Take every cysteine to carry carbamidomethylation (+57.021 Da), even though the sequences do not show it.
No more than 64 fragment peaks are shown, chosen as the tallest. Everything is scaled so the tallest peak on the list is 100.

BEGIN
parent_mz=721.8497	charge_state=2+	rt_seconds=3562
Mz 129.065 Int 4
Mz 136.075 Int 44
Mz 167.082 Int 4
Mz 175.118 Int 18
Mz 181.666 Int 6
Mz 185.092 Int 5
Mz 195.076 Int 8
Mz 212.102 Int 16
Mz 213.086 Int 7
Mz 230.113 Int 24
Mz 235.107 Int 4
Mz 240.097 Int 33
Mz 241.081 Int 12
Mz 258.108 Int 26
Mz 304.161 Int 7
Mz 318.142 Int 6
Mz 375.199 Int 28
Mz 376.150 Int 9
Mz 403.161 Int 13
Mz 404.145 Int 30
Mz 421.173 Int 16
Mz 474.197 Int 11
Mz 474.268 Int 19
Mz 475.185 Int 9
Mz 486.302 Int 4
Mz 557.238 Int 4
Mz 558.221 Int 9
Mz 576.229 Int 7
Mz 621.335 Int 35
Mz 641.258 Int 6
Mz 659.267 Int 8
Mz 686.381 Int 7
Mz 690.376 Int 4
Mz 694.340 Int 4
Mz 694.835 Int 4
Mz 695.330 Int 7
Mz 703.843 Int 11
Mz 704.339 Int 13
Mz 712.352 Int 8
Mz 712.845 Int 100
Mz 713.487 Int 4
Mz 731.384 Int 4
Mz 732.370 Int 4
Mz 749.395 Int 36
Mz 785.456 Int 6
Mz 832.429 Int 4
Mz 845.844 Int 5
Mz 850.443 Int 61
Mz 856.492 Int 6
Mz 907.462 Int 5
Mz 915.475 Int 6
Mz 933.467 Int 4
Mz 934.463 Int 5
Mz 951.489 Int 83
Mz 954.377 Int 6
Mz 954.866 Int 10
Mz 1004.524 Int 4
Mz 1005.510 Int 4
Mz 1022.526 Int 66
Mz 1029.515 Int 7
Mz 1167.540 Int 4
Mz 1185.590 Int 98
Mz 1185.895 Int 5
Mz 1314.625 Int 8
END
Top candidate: QEYATTQFVAER
How sure: secure
Mods: none
Cleavages seen: 11 of 11
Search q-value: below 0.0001
Protein: Possible N-acyl-L-amino acid amidohydrolase AmiA1 (N-acyl-L-amino acid aminohydrolase) (amiA1, L7N663)
Position in protein: 34-45
Taxon: Mycobacterium tuberculosis
Stretches of unproven order: none
Ion assignments: 136.08 immonium Y; 175.12 y_1; 230.11 a_2; 235.11 int YA; 240.10 b_2-H2O; 241.08 b_2-NH3; 258.11 b_2; 304.16 y_2; 375.20 y_3; 403.16 b_3-H2O; 404.15 b_3-NH3; 421.17 b_3; 474.20 b_4-H2O; 474.27 y_4; 475.19 b_4-NH3; 576.23 b_5-NH3; 621.34 y_5; 712.85 prec-H2O++; 731.38 y_6-H2O; 732.37 y_6-NH3; 749.40 y_6; 832.43 y_7-H2O; 850.44 y_7; 934.46 y_8-NH3; 951.49 y_8; 1004.52 y_9-H2O; 1022.53 y_9; 1185.59 y_10; 1314.63 y_11

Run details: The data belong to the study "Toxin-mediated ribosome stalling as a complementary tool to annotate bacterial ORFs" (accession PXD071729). Organism(s): Mycobacterium tuberculosis H37Rv. Digested with trypsin. Instrument = Orbitrap Eclipse.